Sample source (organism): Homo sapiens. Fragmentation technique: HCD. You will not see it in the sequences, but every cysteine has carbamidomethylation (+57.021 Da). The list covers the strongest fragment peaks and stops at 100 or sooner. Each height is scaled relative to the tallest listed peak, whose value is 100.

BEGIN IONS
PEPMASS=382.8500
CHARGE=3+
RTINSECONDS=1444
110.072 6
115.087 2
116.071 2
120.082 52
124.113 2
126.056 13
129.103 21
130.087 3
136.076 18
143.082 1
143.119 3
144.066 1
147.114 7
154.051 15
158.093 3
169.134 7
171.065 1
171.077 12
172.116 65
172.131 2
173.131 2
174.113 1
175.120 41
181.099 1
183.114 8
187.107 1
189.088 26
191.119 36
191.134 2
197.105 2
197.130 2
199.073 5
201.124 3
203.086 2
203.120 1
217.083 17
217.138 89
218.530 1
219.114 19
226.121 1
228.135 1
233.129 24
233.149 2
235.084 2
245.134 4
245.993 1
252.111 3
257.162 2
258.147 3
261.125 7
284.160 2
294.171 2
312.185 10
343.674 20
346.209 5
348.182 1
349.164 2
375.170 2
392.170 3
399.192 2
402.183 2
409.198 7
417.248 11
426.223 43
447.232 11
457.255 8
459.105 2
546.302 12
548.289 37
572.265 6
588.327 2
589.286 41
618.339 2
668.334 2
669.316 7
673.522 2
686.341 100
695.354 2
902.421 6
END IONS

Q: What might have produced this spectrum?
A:
1. MISEPYNHR (fairly confident, 95%)

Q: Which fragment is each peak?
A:
ion	m/z
y1	175.120
y3	426.223
y4	589.286
y5	686.341
y5++	343.674
y7	902.421
b2	245.134
y1-NH3	158.093
y2-H2O	294.171
y3-NH3	409.198
y4-NH3	572.265
y5-NH3	669.316
y6-H2O++	399.192
a2	217.138
internal-IS-CO	173.131
internal-IS-H2O	183.114
internal-SE-CO	189.088
internal-SE-H2O	199.073
internal-IS	201.124
internal-SE	217.083
internal-PY-CO	233.129
internal-NH	252.111
internal-PY	261.125
internal-PYN	375.170
H immonium	110.072
Y immonium	136.076
Likely co-fragmented peptide: AFMAAQK, charge 2, m/z 383.70; its peaks: y1 147.114, b2 219.114, y3 346.209, y4 417.248, y5 548.289, y6 695.354